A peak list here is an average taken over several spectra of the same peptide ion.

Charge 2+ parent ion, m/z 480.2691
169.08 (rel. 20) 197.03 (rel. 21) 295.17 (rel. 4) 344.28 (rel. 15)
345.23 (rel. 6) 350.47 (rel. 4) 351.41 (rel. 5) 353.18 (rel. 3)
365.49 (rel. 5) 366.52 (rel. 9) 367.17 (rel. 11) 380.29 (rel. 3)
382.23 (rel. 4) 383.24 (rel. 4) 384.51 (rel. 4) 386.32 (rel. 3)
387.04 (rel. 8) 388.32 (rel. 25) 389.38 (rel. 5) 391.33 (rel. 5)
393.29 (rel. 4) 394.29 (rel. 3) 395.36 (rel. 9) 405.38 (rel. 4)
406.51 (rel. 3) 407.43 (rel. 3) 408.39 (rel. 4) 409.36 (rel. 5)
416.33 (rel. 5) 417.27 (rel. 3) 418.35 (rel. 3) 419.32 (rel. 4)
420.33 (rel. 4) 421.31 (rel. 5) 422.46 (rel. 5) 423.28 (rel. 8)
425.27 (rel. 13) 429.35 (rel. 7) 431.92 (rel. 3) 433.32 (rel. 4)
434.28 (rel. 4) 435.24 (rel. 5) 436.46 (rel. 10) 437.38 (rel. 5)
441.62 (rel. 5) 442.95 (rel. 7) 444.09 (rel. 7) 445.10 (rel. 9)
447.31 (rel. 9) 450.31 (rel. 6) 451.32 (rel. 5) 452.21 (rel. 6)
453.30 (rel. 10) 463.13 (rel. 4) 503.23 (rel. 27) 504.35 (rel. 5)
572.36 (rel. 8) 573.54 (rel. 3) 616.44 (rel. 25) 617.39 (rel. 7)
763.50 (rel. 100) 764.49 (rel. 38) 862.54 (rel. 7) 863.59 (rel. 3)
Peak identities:
388.32,y4
503.23,y5 +D
616.44,y6 +L
763.50,y7 +F
862.54,y8 +V
197.03,b2 +PV
344.28,b3 +F
572.36,b5 +LD
169.08,a2
429.35,a4
389.38,y4 13C
504.35,y5 13C
573.54,b5 13C
617.39,y6 13C
764.49,y7 13C
863.59,y8 13C
Proposed peptide: PVFLDGGVR, 99%
Formula: C44H70N12O12; Calculated monoisotopic mass: 958.5236 Da; Cleavages seen: 5 of 8; Order not shown by the fragments: G6-R9

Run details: In terms of species, the sample is from Arabidopsis thaliana. Fragment ions were generated by CID. Expect fragment mass errors of up to 0.5 m/z.